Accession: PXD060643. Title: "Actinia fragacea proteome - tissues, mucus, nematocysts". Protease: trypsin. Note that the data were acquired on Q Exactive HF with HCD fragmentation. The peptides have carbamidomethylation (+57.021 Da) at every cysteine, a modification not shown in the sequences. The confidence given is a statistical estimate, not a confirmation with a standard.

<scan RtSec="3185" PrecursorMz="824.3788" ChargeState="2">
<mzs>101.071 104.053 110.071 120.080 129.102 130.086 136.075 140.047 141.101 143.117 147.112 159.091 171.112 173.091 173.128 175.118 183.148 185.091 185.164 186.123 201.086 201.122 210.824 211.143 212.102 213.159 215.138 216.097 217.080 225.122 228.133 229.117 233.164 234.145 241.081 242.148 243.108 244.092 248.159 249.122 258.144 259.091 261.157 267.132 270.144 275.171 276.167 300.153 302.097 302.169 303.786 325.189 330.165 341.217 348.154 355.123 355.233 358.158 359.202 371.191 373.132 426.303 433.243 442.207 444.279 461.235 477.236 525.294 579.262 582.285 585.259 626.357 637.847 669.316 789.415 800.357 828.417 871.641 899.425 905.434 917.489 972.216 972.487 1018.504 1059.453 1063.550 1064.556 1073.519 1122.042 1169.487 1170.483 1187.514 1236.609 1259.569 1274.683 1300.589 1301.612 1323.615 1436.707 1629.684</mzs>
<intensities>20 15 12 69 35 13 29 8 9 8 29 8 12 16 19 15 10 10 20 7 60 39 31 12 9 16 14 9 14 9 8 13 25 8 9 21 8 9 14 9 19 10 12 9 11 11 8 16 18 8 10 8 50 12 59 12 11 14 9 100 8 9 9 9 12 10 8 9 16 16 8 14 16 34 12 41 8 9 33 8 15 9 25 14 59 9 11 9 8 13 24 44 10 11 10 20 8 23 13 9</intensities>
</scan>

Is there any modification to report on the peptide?
No.

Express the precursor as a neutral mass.
1646.743 Da, from (m/z − 1.00728) × 2.

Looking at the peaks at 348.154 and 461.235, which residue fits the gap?
Between the peaks lies a gap of 113.081, matching leucine or isoleucine (L/I), for which the residue mass is 113.084.

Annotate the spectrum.
  147.112 y1 +K
  248.159 y2 +T
  582.285 y5 +GNY
  669.316 y6 +S
  800.357 y7 +M
  899.425 y8 +V
  1059.453 y9 +C
  1187.514 y10 +Q
  1300.589 y11 +I
  201.086 b2 +AE
  348.154 b3 +F
  461.235 b4 +I
  129.102 y1-H2O
  130.086 y1-NH3
  1170.483 y10-NH3
  585.259 y10-H2O 2+
  173.091 a2
  433.243 a4
  101.071 immonium Q
  104.053 immonium M
  120.080 immonium F
  136.075 immonium Y

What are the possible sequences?
1) AEFIQCVMSGNYTK: secure, 99%

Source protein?
Transcription initiation factor TFIID subunit 11-like (LOC116304670, A0A6P8IW07, Actinia tenebrosa), residues 183 to 196.

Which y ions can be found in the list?
y1, y2, y5, y6, y7, y8, y9, y10 and y11.

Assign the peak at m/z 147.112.
That's y1 at m/z 147.112, in other words the last residue (K), charge 1+.

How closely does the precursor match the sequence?
Referenced to the computed m/z of 824.3789, the error is -0.1 ppm.